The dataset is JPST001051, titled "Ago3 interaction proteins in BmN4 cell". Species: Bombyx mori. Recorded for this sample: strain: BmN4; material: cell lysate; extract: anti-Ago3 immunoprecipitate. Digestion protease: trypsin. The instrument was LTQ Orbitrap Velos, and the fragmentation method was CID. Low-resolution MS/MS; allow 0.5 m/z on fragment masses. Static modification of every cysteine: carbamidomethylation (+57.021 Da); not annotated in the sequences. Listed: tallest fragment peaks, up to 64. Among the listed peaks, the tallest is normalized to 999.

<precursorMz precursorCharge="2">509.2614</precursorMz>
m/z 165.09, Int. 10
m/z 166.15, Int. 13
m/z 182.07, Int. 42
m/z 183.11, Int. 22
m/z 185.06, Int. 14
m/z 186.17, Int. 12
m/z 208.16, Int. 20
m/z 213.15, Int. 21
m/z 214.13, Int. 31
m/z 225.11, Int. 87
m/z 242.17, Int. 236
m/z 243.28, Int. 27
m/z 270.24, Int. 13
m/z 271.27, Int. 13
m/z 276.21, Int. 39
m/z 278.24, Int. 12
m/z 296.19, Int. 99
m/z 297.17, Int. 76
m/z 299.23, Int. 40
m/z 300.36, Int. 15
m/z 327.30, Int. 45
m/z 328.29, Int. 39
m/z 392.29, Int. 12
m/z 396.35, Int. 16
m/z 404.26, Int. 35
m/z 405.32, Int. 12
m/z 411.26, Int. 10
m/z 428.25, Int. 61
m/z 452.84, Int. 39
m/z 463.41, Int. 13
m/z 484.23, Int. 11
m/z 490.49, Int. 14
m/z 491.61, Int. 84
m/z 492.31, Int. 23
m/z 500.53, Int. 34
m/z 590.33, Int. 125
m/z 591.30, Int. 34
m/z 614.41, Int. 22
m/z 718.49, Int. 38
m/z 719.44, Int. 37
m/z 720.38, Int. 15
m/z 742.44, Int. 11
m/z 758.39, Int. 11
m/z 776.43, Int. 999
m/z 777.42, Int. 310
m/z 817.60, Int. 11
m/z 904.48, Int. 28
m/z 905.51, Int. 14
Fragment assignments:
a2	214.13
b2-NH3	225.11
b2	242.17
y2	276.21
b3	299.23
y3	404.26
y3 13C	405.32
b4	428.25
y7++	452.84
precursor-H2O++	500.53
y4	590.33
y4 13C	591.30
b5	614.41
b6	742.44
y6	776.43
y6 13C	777.42
y7	904.48
y7 13C	905.51
Ranked matches:
#1 IQGEWQTR, probability 0.99
Elemental formula: C44H68N14O14 | Calculated monoisotopic mass: 1016.5039 Da | Precursor mass error: +4.2 ppm | Share of listed intensity explained: 73% | Backbone bonds with an ion: 6 of 7 | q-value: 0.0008 | Residues whose order the peaks leave open: T7-R8